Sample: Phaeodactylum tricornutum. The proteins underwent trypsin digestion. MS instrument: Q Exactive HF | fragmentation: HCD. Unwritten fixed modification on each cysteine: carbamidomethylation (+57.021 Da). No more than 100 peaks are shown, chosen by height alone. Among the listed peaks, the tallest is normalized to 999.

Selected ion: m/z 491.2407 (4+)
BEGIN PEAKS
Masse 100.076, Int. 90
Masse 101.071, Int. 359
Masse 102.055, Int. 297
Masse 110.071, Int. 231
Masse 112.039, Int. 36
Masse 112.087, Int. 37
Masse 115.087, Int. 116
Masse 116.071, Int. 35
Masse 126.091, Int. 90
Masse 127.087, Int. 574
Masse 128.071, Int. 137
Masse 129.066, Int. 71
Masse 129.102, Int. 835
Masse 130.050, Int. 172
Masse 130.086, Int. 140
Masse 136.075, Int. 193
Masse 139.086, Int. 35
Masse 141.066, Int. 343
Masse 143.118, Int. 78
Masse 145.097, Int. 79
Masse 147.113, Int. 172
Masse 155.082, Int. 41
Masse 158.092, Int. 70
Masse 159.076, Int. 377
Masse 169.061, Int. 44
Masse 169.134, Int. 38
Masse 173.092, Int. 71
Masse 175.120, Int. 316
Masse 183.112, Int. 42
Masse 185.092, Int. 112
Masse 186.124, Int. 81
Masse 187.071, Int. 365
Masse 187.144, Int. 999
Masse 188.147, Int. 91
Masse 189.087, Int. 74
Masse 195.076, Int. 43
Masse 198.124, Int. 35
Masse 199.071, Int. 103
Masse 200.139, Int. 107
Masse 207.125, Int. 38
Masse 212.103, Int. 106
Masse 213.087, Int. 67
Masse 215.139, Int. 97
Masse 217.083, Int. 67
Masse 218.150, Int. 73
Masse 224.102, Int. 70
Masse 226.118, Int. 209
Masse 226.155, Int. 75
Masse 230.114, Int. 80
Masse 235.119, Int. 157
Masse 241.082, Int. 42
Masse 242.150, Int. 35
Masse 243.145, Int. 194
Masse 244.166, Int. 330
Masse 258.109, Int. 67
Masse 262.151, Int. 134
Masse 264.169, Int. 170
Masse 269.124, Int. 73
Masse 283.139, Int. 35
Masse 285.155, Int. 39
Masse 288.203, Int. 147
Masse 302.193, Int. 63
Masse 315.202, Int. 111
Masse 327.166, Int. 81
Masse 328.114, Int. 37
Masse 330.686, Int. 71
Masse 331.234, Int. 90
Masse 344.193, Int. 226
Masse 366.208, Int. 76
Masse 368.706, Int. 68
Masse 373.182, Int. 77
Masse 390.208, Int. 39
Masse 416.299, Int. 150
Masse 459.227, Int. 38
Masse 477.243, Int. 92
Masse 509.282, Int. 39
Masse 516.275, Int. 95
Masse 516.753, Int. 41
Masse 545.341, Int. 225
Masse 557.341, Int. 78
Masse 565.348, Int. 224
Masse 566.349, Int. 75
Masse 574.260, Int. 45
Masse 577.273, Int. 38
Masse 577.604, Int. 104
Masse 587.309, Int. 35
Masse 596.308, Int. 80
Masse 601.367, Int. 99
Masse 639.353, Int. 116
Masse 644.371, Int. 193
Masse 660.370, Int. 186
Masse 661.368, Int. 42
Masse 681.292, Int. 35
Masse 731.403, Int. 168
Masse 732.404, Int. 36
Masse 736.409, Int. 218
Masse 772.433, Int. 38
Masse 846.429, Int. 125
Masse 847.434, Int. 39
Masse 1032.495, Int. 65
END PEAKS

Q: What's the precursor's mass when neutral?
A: Neutral mass = 4 × (m/z − 1.00728) = 1960.934 Da.

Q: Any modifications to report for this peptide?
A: No, none to report.

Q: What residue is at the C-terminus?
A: R = arginine.

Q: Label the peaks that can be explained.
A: [(175.120, "y1"), (288.203, "y2"), (416.299, "y3"), (545.341, "y4"), (660.370, "y5"), (330.686, "y5(2+)"), (731.403, "y6"), (366.208, "y6(2+)"), (846.429, "y7"), (1032.495, "y9"), (516.753, "y9(2+)"), (574.260, "y10(2+)"), (215.139, "b2"), (158.092, "y1-NH3"), (200.139, "y3-NH3(2+)"), (264.169, "y4-H2O(2+)"), (187.144, "a2"), (315.202, "a3"), (243.145, "internal GGK"), (344.193, "internal GGKT"), (101.071, "immonium Q"), (102.055, "immonium E"), (112.087, "immonium R-NH3"), (188.147, "a2 iso1"), (661.368, "y5 iso1"), (732.404, "y6 iso1"), (847.434, "y7 iso1")]

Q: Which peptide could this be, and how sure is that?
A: TLQEGGKTDGEDADEKIR 0.99

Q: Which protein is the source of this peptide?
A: Uncharacterized protein (PTTT1_LOCUS15536, A0A8J9X274), residues 694 to 711.

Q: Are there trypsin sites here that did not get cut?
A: 2 left uncut: after K7 and K16.

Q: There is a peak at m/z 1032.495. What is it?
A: The peak at m/z 1032.495 is the ion y9, which here means the last 9 residues (GEDADEKIR), charge 1+.

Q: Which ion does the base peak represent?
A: The peak at m/z 187.144 belongs to a2, i.e. the first 2 residues (TL), charge 1+, minus CO.